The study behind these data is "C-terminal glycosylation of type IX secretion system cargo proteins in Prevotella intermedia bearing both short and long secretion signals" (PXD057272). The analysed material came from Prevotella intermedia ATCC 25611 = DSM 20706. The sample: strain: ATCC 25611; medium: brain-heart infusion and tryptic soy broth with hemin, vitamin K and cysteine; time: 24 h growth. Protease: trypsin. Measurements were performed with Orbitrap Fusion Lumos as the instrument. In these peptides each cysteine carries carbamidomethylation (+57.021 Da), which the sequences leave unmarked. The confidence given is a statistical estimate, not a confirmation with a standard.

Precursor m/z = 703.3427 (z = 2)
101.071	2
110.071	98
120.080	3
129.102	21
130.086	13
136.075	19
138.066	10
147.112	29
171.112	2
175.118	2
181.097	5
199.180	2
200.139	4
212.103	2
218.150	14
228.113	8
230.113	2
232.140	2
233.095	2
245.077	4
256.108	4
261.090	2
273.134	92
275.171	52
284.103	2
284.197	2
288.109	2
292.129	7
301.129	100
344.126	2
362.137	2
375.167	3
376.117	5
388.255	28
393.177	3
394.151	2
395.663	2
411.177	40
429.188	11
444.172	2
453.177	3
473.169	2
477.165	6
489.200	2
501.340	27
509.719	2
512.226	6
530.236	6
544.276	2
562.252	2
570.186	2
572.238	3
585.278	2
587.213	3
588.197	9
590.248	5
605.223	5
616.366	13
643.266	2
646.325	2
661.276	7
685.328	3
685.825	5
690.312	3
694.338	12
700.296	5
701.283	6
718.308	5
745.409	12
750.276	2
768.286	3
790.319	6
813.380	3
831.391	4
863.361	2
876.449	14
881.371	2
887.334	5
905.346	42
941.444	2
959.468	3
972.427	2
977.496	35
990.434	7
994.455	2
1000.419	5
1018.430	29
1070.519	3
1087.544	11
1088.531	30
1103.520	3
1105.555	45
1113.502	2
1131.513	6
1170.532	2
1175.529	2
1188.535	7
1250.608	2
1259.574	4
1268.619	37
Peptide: HYQTMEDLLGAK - near certain, 99%
Molecular formula: C61H96N16O20S | Theoretical neutral mass: 1404.6708 Da | Precursor mass error: +0.1 ppm | Share of listed intensity explained: 88% | Backbone bonds with an ion: 11 of 11 | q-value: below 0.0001 | Measured neutral mass: 1404.671 Da | Order not shown by the fragments: none
Marked peaks: 301.129 is b2, 110.071 is imm H, 273.134 is a2, 275.171 is y3, 1105.555 is y10, 905.346 is b7, 411.177 is b3-18, 1268.619 is y11, 977.496 is y9, 1088.531 is y10-17, 1018.430 is b8, 147.112 is y1, 388.255 is y4, 501.340 is y5, 129.102 is y1-18, 136.075 is imm Y, 218.150 is y2, 876.449 is y8, 130.086 is y1-17, 616.366 is y6, 694.338 is p-18^2, 745.409 is y7, 429.188 is b3, 1087.544 is y10-18, 661.276 is b5, 292.129 is YQ internal, 1188.535 is b10, 990.434 is a8, 1131.513 is b9, 790.319 is b6, 530.236 is b4, 477.165 is TMED internal, 512.226 is b4-18, 1000.419 is b8-18, 887.334 is b7-18, 376.117 is MED internal, 1259.574 is b11, 200.139 is y2-18, 245.077 is ED internal, 393.177 is YQT internal, 1103.520 is a9, 453.177 is b7^2, 375.167 is YQT-18 internal, 509.719 is b8^2, 230.113 is QT internal, 444.172 is b7-18^2, 1250.608 is y11-18, 233.095 is TM internal, 1113.502 is b9-18, 171.112 is LG internal, 489.200 is MEDL internal, 544.276 is y10-18^2, 212.103 is QT-18 internal, 643.266 is b5-18, 261.090 is ME internal, 1170.532 is b10-18, 362.137 is TME internal, 395.663 is b6^2, 284.197 is LLG internal, 101.071 is imm Q, 344.126 is TME-18 internal